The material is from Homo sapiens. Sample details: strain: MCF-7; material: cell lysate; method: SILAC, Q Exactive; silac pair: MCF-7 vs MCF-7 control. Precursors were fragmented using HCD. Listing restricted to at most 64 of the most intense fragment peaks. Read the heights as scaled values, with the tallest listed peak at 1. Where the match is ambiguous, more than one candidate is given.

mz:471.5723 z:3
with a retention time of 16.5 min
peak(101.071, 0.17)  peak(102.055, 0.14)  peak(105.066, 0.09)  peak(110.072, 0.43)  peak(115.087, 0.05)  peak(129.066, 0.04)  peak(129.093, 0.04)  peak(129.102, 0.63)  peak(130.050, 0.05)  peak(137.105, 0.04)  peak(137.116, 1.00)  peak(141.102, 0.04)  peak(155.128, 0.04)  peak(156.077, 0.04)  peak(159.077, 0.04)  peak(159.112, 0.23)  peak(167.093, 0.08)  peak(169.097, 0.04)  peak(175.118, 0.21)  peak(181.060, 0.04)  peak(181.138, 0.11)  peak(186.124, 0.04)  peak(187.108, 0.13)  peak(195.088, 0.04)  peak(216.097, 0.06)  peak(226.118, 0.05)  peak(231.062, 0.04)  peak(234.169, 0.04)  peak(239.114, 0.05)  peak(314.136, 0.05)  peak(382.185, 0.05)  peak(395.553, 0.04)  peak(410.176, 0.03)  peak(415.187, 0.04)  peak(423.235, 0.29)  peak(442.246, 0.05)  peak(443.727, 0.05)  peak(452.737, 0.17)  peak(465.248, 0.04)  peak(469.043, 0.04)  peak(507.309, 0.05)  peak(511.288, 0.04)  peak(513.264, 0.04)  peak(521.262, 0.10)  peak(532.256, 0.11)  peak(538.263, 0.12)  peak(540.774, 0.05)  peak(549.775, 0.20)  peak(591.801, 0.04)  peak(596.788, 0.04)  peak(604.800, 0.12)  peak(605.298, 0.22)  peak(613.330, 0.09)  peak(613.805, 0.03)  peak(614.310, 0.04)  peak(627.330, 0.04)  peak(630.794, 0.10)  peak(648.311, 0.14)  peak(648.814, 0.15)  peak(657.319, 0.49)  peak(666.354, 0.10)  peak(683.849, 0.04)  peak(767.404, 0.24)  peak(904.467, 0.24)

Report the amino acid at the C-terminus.
Arginine (R).

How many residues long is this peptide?
Peptide length = 12 residues.

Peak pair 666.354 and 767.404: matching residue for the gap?
A difference of 101.050 is observed; it matches threonine (T), residue mass 101.048.

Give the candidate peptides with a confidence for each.
VSQGHHTKDFTR (prob. 99%)

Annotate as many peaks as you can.
101.071  immonium Q
110.072  immonium H
159.112  a2
167.093  GH-CO internal
169.097  b2-H2O
175.118  y1
187.108  b2
195.088  GH internal
216.097  SQ internal
239.114  HT internal
410.176  SQGH internal
423.235  y3
443.727  y7-H2O^2+
452.737  y7^2+
521.262  y8^2+
538.263  y4
540.774  y9-H2O^2+
549.775  y9^2+
604.800  y10-H2O^2+
605.298  y10-NH3^2+
613.805  y10^2+
614.310  y10^2+ 13C
648.311  y11-H2O^2+
648.814  y11-NH3^2+
657.319  y11^2+
666.354  y5
767.404  y6
904.467  y7

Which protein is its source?
Double-stranded RNA-binding protein Staufen homolog 1 (STAU1, O95793), residues 430 to 441.